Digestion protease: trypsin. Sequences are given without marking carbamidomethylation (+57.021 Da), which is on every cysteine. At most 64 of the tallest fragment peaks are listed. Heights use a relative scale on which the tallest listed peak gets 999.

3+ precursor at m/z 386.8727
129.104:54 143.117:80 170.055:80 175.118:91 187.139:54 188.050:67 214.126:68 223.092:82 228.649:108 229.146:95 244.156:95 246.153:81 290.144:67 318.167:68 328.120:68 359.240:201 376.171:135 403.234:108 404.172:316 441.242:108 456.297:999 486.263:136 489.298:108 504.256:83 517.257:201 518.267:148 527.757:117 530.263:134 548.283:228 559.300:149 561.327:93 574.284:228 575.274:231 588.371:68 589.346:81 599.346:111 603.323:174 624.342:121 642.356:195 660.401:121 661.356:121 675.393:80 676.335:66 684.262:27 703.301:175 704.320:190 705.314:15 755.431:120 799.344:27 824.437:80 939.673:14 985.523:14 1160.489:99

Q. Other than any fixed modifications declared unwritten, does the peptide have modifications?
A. No, none to report.

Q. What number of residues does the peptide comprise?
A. Peptide length = 10 residues.

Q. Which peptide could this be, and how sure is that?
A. RSCLGEPLAR
Certainty: 0.99

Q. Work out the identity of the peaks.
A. 175.118 [y1]; 246.153 [y2]; 359.240 [y3]; 456.297 [y4]; 228.649 [y4^2]; 642.356 [y6]; 755.431 [y7]; 404.172 [b3]; 517.257 [b4]; 574.284 [b5]; 624.342 [y6-18]; 376.171 [a3]

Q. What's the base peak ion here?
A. That's y4 at m/z 456.297, in other words the last 4 residues (PLAR), charge 1+.

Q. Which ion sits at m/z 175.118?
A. The peak at m/z 175.118 comes from y1, that is, the last residue (R), charge 1+.

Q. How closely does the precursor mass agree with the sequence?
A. Theory gives m/z 386.8731; the error is then -1.1 ppm.

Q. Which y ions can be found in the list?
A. y1, y2, y3, y4, y6 and y7.